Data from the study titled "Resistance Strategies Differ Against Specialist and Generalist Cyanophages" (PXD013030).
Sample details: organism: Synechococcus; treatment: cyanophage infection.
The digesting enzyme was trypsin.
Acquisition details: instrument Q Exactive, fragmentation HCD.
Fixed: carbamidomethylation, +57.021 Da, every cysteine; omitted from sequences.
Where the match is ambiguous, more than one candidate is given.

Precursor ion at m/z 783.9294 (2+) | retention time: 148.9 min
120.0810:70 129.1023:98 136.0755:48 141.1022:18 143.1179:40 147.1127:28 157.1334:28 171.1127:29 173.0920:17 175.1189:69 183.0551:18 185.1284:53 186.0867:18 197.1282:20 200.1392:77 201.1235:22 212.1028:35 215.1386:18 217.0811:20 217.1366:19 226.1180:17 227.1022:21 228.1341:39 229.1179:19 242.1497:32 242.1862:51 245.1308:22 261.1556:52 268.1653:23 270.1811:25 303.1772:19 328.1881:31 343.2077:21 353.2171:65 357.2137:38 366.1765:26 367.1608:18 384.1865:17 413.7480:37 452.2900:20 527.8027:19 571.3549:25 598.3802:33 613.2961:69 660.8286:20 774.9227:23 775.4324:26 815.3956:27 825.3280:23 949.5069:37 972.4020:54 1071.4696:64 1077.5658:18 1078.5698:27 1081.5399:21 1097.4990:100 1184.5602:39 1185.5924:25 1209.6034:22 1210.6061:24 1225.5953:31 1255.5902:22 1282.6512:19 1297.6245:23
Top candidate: GGLGVELDLDRVPAR
Match confidence: fairly high, 90%
PTMs: none
Molecular formula: C67H115N21O22
Calculated monoisotopic mass: 1565.8526 Da
Matched intensity: 15%
Bonds covered: 6 of 14
Observed mass: 1565.844 Da
Stretches of unproven order: G1-L3, G4-E6, L7-D8, L9-D10, R11-V12, P13-A14
What each peak is: 200.1392 (a3); 175.1189 (y1); 228.1341 (b3); 413.7480 (y7^2); 598.3802 (y5); 774.9227 (p-H2O^2); 343.2077 (y3); 527.8027 (y9^2)